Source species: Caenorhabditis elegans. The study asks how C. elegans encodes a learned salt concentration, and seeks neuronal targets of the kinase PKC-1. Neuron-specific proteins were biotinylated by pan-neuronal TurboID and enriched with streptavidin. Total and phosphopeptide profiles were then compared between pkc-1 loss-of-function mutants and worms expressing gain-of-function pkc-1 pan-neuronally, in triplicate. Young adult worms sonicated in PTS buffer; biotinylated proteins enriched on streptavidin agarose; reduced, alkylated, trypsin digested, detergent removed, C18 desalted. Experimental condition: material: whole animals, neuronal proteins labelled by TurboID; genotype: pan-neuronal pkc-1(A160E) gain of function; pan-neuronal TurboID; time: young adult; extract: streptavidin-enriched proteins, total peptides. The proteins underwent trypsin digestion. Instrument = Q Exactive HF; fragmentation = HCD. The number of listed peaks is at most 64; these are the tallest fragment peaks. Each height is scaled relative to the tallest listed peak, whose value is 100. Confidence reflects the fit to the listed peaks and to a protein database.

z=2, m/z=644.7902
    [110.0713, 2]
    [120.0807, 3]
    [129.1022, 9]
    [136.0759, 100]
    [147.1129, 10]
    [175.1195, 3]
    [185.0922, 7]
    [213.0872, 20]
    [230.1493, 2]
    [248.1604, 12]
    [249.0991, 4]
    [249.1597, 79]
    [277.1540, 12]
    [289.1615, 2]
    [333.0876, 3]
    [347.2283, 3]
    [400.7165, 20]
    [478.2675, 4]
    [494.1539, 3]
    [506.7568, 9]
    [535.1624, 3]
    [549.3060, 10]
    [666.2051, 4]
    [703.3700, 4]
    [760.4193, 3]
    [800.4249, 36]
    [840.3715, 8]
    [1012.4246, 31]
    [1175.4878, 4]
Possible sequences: {"LYGDC(cam)MAMVTK": "very strong"}
Mods: carbamidomethylation on C5; Chemical formula: C54H89N13O17S3; Error: -0.2 ppm; Bonds covered: 8 of 10; Organism: Caenorhabditis elegans; Measured neutral mass: 1287.566 Da
Annotated peaks:
    [110.0713, 2] "n/a"
    [120.0807, 3] "n/a"
    [129.1022, 9] "y(1)-H2O"
    [136.0759, 100] "imm Y"
    [147.1129, 10] "y(1)"
    [175.1195, 3] "n/a"
    [185.0922, 7] "n/a"
    [213.0872, 20] "n/a"
    [230.1493, 2] "y(2)-H2O"
    [248.1604, 12] "y(2)"
    [249.0991, 4] "n/a"
    [249.1597, 79] "a(2)"
    [277.1540, 12] "b(2)"
    [289.1615, 2] "n/a"
    [333.0876, 3] "internal-GDC(cam)"
    [347.2283, 3] "y(3)"
    [400.7165, 20] "n/a"
    [478.2675, 4] "y(4)"
    [494.1539, 3] "internal-C(cam)MAM"
    [506.7568, 9] "n/a"
    [535.1624, 3] "n/a"
    [549.3060, 10] "y(5)"
    [666.2051, 4] "n/a"
    [703.3700, 4] "n/a"
    [760.4193, 3] "n/a"
    [800.4249, 36] "n/a"
    [840.3715, 8] "y(7)"
    [1012.4246, 31] "y(9)"
    [1175.4878, 4] "y(10)"